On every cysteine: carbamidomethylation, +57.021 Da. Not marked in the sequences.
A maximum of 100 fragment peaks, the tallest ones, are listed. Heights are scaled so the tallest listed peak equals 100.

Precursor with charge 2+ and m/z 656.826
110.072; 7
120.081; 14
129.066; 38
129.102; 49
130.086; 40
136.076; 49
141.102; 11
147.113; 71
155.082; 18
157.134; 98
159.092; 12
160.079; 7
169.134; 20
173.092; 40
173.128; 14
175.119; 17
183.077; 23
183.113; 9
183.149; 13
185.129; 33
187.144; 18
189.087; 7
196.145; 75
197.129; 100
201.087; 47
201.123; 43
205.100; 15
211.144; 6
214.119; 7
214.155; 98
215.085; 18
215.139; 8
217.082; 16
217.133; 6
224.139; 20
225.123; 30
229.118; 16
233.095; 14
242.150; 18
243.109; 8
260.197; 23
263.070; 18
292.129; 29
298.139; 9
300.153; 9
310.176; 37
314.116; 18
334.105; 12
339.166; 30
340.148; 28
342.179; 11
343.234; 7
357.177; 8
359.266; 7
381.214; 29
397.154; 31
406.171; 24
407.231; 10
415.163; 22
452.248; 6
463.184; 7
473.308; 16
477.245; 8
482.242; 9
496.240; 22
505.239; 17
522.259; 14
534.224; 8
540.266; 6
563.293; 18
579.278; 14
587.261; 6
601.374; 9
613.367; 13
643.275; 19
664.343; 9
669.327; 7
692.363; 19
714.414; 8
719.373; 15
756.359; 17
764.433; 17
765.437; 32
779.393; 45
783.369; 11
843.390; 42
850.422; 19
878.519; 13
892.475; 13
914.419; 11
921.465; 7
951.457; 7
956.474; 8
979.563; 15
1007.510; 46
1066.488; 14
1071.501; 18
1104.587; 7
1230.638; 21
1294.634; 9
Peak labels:
* 147.113 = y1
* 310.176 = y2
* 381.214 = y3
* 496.240 = y4
* 643.275 = y5
* 756.359 = y6
* 843.390 = y7
* 956.474 = y8
* 1071.501 = y9
* 242.150 = b2
* 357.177 = b3
* 129.102 = y1-H2O
* 130.086 = y1-NH3
* 579.278 = y5-CH4SO
* 692.363 = y6-CH4SO
* 779.393 = y7-CH4SO
* 892.475 = y8-CH4SO
* 1007.510 = y9-CH4SO
* 224.139 = b2-H2O
* 225.123 = b2-NH3
* 339.166 = b3-H2O
* 340.148 = b3-NH3
* 452.248 = b4-H2O
* 540.266 = b5-NH3
* 914.419 = b8-H2O
* 214.155 = a2
* 334.105 = M[+15.9949]DA internal
* 463.184 = SLM[+15.9949]D internal
* 136.076 = Y immonium
Matches:
- QIDLSLM[+15.9949]DAYK	0.99
Formula: C57H93N13O20S; Bond coverage: 9 of 10; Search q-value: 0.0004; Residues the ladder does not order: Q1-I2

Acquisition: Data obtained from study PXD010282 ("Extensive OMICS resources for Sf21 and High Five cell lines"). The study's record names Spodoptera frugiperda and Trichoplusia ni. Experimental condition: strain: Sf21; material: cells; extract: tryptic peptides, high pH reversed-phase prefractionated; method: MaxQuant Andromeda peak list, HCD FTMS. Digest: trypsin. These are deconvoluted peaks, so an ion of higher charge, the precursor included, can appear at its 1+ m/z.